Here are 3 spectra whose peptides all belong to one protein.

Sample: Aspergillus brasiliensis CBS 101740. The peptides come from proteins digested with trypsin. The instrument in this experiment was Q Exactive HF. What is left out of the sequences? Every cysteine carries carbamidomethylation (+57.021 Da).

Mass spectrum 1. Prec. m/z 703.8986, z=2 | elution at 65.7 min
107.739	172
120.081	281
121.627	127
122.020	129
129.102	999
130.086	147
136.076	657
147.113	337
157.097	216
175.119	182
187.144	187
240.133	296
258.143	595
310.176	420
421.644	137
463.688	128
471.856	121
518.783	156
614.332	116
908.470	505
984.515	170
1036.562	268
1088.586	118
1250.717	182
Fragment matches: 147.11 = y1 +K, 310.18 = y2 +Y, 908.47 = y8, 1036.56 = y9 +K, 518.78 = y9(2+), 157.10 = b2 +GV, 258.14 = b3 +T, 130.09 = y1-NH3, 240.13 = b3-H2O, 129.10 = a2, 136.08 = imm. Y
Rank 1: GVTIKDALDAIYK, 99%

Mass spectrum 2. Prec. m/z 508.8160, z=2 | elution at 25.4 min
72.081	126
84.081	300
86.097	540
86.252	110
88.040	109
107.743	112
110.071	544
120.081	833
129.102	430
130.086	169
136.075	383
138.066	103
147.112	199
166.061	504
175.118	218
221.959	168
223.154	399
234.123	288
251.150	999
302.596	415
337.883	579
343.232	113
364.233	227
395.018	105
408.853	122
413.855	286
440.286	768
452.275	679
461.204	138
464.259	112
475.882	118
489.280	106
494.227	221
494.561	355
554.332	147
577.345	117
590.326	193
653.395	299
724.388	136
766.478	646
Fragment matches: 147.11 = y1 +K, 343.23 = y3 +PV, 440.29 = y4 +P, 554.33 = y5 +N, 653.40 = y6 +V, 766.48 = y7 +L, 452.28 = y8(2+) +H, 251.15 = b2 +LH, 364.23 = b3 +L, 577.35 = b5 +VN, 129.10 = y1-H2O, 130.09 = y1-NH3, 223.15 = a2, 464.26 = HLVN internal, 72.08 = imm. V, 84.08 = imm. K-NH3, 86.10 = imm. L/I, 110.07 = imm. H
Rank 1: LHLVNPPVK, 99%

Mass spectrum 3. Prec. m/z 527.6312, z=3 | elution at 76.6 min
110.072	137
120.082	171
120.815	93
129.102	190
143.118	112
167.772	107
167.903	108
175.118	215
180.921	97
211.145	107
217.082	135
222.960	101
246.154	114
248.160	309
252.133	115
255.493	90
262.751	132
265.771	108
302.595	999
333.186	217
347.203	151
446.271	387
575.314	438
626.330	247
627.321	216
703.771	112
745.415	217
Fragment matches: 175.12 = y1 +R, 246.15 = y2 +A, 347.20 = y3 +T, 446.27 = y4 +V, 575.31 = y5 +E, 745.42 = y7 +GL, 626.33 = b5, 110.07 = imm. H, 120.08 = imm. F
Rank 1: IDLHFPLGLEVTAR, 99%

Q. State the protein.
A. DUF6699 domain-containing protein (ASPBRDRAFT_122521, A0A1L9UR25).

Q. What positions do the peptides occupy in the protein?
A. LHLVNPPVK (81-89), IDLHFPLGLEVTAR (91-104), GVTIKDALDAIYK (108-120).

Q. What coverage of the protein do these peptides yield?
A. Coverage: 36 of 174 residues, 21%.